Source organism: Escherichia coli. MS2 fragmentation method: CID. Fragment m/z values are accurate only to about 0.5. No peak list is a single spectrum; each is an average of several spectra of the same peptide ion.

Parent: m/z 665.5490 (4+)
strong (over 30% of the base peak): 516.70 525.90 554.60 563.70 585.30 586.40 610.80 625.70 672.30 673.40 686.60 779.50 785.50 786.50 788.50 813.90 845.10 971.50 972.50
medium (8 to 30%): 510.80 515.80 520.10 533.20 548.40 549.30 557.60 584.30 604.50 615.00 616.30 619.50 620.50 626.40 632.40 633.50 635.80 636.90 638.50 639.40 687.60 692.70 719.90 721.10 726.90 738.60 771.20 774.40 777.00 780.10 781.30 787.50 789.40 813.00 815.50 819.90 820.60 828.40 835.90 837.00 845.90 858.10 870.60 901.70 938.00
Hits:
1) SDEDHHHGDFNM[Oxidation]HLWLSPEIAR	near certain
Modified residues: oxidation on M12 | Theoretical neutral mass: 2658.1670 Da | Matched intensity: 44% | Bond coverage: 9 of 21 | From protein: High-affinity zinc uptake system protein ZnuA (znuA, P39172) | Location: 131-152 | Species: Escherichia coli
Fragment matches: 515.80 [b9++] | 563.70 [b14+++] | 584.30 [b5] | 585.30 [y5] | 586.40 [y5 iso1] | 625.70 [b15+++] | 672.30 [y6] | 673.40 [y6 iso1] | 719.90 [b12++] | 785.50 [y7] | 786.50 [y7 iso1] | 788.50 [b13++] | 815.50 [y13++] | 845.10 [b14++] | 901.70 [y15++] | 938.00 [b15++] | 971.50 [y8] | 972.50 [y8 iso1]